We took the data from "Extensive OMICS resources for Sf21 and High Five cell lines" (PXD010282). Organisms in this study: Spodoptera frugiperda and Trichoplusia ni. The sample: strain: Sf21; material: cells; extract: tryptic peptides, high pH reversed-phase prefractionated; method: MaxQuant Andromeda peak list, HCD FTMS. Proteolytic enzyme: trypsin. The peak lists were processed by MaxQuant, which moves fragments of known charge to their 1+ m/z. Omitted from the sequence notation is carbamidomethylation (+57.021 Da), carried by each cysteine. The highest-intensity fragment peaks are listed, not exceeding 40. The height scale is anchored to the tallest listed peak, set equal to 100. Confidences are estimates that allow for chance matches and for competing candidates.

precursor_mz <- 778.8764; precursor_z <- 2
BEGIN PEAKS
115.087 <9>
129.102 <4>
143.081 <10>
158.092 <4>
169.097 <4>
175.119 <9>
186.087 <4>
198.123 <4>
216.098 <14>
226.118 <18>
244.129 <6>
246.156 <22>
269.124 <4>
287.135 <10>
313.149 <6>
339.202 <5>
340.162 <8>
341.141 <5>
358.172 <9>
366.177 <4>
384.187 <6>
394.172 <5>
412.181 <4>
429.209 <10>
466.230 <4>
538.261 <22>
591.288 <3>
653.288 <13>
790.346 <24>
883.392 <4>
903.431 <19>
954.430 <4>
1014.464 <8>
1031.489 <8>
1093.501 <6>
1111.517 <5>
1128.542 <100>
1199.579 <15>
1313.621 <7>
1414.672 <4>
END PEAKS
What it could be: {"AATNAPQLHDYEAR": "99%"}
Modifications: none; Formula: C66H101N21O23; Theoretical neutral mass: 1555.7379 Da; Neutral mass: 1555.738 Da; Residues the ladder does not order: Y11-E12
What each peak is:
BEGIN PEAKS
115.087 <9> "a2"
129.102 <4> "n/a"
143.081 <10> "b2"
158.092 <4> "y1-NH3"
169.097 <4> "int. AP"
175.119 <9> "y1"
186.087 <4> "int. NA"
198.123 <4> "n/a"
216.098 <14> "int. TN"
226.118 <18> "b3-H2O"
244.129 <6> "b3"
246.156 <22> "y2"
269.124 <4> "int. ATN-H2O"
287.135 <10> "int. ATN"
313.149 <6> "n/a"
339.202 <5> "int. PQL"
340.162 <8> "b4-H2O"
341.141 <5> "b4-NH3"
358.172 <9> "b4"
366.177 <4> "int. LHD"
384.187 <6> "int. TNAP"
394.172 <5> "n/a"
412.181 <4> "b5-NH3"
429.209 <10> "b5"
466.230 <4> "n/a"
538.261 <22> "y4"
591.288 <3> "y10-H2O++"
653.288 <13> "y5"
790.346 <24> "y6"
883.392 <4> "n/a"
903.431 <19> "y7"
954.430 <4> "n/a"
1014.464 <8> "y8-NH3"
1031.489 <8> "y8"
1093.501 <6> "n/a"
1111.517 <5> "y9-NH3"
1128.542 <100> "y9"
1199.579 <15> "y10"
1313.621 <7> "y11"
1414.672 <4> "y12"
END PEAKS